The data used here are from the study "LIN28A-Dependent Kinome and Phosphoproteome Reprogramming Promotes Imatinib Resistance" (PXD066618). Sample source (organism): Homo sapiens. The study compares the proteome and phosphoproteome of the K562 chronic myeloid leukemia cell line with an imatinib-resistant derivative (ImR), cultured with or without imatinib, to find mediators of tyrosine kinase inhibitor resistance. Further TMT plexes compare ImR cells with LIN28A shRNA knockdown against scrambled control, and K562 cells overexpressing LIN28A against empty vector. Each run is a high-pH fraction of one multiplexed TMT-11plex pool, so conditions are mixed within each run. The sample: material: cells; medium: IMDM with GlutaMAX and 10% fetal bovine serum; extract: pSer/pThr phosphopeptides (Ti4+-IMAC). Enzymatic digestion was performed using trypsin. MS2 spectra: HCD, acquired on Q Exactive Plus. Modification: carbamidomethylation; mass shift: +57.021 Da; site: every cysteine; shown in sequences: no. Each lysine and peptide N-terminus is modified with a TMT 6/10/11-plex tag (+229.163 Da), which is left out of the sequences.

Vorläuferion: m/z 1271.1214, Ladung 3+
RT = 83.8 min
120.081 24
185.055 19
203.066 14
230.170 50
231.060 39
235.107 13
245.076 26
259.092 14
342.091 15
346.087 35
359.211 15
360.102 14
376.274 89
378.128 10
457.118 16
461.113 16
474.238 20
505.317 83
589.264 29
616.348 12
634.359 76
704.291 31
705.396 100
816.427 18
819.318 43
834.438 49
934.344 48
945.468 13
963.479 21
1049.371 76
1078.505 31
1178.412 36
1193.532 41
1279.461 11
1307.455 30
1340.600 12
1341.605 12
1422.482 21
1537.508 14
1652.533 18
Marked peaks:
ion	m/z
y4	705.396
y1	376.274
y2	505.317
y3	634.359
b7	1049.371
intact tag	230.170
y5	834.438
b6	934.344
b5	819.318
y8	1193.532
internal DD	231.060
b8	1178.412
internal DDD	346.087
b4	704.291
y7	1078.505
b9	1307.455
b3	589.264
internal DE	245.076
immonium F	120.081
b10	1422.482
y6	963.479
b2	474.238
b12	1652.533
y5-18	816.427
internal DDDD	461.113
b1	359.211
internal DDE-18	342.091
internal EE	259.092
b11	1537.508
internal DDE	360.102
internal DD-28	203.066
y6-18	945.468
y3-18	616.348
y9 isotope	1341.605
y9	1340.600
a9	1279.461
internal DDF	378.128
Leading candidate: EDDDDDDEEDDDEDDDDDDFDDEEAEEK
Assignment confidence: high
Competing matches: nothing close
PTMs: only the fixed ones | Backbone bonds with an ion: 21 of 27 | From protein: Nucleophosmin (NPM1, P06748) | Protein positions: 162-189 | Taxon: Homo sapiens | Termini: one end was not made by the enzyme